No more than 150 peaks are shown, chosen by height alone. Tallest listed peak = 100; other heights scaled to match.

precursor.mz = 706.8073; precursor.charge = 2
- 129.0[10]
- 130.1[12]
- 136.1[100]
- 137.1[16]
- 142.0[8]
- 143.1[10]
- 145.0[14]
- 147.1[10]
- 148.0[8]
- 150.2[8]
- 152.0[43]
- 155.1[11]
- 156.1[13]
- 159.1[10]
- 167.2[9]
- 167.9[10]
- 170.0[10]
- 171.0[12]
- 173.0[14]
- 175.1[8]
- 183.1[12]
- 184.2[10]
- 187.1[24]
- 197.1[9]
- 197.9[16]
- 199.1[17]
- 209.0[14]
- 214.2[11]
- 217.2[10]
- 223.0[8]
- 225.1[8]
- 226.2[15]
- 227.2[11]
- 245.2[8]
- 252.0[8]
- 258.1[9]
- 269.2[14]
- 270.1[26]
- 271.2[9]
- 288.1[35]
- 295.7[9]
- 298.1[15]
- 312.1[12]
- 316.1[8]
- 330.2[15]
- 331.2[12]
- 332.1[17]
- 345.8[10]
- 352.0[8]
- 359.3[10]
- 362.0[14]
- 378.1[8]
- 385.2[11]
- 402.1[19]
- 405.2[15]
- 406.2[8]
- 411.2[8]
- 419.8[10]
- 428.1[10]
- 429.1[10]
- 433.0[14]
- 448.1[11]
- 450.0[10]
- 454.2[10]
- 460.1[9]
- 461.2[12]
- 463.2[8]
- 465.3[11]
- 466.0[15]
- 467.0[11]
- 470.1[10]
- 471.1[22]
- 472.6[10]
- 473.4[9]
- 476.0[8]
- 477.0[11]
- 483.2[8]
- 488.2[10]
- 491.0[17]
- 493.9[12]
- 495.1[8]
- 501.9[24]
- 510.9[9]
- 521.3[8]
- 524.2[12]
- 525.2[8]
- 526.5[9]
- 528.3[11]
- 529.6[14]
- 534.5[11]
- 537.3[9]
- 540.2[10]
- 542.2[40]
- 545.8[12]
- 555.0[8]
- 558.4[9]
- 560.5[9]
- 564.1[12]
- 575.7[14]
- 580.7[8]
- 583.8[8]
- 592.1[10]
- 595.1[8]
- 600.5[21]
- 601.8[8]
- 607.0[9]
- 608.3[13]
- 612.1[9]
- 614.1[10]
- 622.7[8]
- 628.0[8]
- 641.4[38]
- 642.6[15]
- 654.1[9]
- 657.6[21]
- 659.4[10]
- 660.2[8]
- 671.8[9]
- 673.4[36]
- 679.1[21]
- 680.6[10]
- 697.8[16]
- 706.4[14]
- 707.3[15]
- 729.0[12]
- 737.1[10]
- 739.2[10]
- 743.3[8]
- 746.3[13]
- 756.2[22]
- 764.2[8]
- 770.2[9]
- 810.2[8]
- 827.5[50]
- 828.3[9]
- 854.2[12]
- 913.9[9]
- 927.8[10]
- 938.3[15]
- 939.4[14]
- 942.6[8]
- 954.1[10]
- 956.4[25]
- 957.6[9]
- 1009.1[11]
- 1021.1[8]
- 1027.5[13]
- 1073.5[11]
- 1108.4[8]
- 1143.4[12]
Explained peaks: 175.1 [y1] | 402.1 [y3] | 739.2 [y6] | 463.2 [y8²⁺] | 173.0 [b2] | 288.1 [b3] | 359.3 [b4] | 488.2 [b5] | 542.2 [y5-H3PO4] | 641.4 [y6-H3PO4] | 827.5 [y8-H3PO4] | 1027.5 [y10-H3PO4] | 155.1 [b2-H2O] | 270.1 [b3-H2O] | 145.0 [a2] | 697.8 [p-H2O²⁺] | 828.3 [y8-H3PO4 M+1]
Peptide candidates:
#1 ATDAEADVAS[Phospho]LNR - confident
Modified residues: phosphorylation on S10; Molecular formula: C53H90N17O26P; Calculated mass: 1411.5981 Da; Precursor mass error: +1.4 ppm; Bond coverage: 7 of 12; Precursor neutral mass: 1411.600 Da; Residues the ladder does not order: A1-T2, A6-D7, V8-S10, L11-N12

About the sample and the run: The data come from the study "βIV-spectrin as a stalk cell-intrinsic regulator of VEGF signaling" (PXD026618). The sample analysed here came from Mus musculus. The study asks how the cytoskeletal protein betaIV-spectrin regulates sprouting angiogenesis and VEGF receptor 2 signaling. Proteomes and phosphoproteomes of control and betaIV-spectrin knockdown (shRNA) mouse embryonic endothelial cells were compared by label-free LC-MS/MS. Experimental condition: material: endothelial cells; extract: phosphopeptide enrichment, TiO2. The mass spectrometer used for acquisition was Orbitrap Fusion Lumos. Fragments were measured at unit resolution, so match them within 0.5 m/z.